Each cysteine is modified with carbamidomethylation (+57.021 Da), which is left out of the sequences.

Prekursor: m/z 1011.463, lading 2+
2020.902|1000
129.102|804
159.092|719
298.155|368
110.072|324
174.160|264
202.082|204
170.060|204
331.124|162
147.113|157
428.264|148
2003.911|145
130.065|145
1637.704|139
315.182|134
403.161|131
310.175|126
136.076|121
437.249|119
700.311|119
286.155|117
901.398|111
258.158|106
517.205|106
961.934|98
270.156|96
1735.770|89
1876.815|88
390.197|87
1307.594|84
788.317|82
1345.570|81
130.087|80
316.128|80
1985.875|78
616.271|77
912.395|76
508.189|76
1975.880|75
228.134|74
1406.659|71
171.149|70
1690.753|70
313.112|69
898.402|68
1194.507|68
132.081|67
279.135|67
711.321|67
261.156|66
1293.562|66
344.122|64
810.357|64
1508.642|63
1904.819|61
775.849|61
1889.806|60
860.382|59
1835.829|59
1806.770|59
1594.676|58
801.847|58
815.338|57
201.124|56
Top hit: none found
Neutral mass: 2020.911 Da

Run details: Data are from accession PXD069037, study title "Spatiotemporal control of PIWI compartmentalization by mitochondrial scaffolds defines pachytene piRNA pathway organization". Sample origin: Mus musculus. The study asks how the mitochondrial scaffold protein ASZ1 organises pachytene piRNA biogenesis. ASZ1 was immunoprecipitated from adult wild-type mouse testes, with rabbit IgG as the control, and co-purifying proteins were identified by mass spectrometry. Sample details: material: testis; genotype: wild type; time: adult; extract: immunoprecipitate. Proteolysis: trypsin. Tandem mass spectra were obtained on Q Exactive. Fragment peaks have been charge-reduced to 1+ wherever their charge could be determined.